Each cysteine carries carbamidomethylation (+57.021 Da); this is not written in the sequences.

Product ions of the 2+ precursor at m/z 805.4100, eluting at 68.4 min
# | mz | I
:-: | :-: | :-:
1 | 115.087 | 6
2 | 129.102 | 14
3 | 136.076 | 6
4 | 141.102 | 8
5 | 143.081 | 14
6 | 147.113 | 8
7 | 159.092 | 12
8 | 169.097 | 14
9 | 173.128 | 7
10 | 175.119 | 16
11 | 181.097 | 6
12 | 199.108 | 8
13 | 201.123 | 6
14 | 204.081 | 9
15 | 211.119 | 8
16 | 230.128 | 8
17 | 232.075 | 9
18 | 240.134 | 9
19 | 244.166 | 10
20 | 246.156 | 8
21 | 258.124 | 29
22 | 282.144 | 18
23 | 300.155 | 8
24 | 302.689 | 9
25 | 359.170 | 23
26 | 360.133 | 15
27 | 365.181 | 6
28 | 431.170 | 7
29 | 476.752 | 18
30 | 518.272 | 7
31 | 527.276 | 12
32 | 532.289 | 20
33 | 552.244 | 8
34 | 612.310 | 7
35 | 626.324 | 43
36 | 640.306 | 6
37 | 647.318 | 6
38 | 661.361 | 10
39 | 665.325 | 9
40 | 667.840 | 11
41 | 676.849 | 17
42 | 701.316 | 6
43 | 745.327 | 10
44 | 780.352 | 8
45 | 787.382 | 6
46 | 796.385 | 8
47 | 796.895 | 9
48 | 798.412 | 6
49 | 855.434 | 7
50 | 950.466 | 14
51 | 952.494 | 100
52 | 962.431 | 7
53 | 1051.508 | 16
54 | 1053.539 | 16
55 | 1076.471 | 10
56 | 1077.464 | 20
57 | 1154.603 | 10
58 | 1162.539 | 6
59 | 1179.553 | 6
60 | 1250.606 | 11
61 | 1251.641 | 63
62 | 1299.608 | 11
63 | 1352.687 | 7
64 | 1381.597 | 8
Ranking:
1. WATPTTPGHAQSLSR, 0.99
Mods: none
Molecular formula: C70H108N22O22
Matched intensity: 58%
Backbone bonds with an ion: 9 of 14
Species: Homo sapiens
Observed mass: 1608.805 Da
Order not fixed by the main ion series: W1-A2, A10-S14
Identified fragments: W immonium (159.09), internal-SL-CO (173.13), y1 (175.12), internal-TP-H2O (181.10), internal-TP (199.11), internal-SL (201.12), a2 (230.13), b2 (258.12), internal-TPT-H2O (282.14), internal-TPT (300.16), b3 (359.17), y9^2+ (476.75), y10-H2O^2+ (518.27), y10^2+ (527.28), y12^2+ (626.32), b6-H2O (640.31), y6 (661.36), y13-H2O^2+ (667.84), y13^2+ (676.85), prec-NH3^2+ (796.90), y7 (798.41), y8 (855.43), y9 (952.49), y10 (1053.54), y11 (1154.60), y12 (1251.64), y13 (1352.69)

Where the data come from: The sample material stems from Homo sapiens. Experimental condition: strain: OVISE; material: cultured cells; genotype: ARID1A mutant with tet-inducible wild-type ARID1A; treatment: vehicle (DMSO); time: 96 h; medium: RPMI 1640 with 10% fetal calf serum. The protein sample was treated with trypsin for digestion. The spectra were recorded with HCD fragmentation.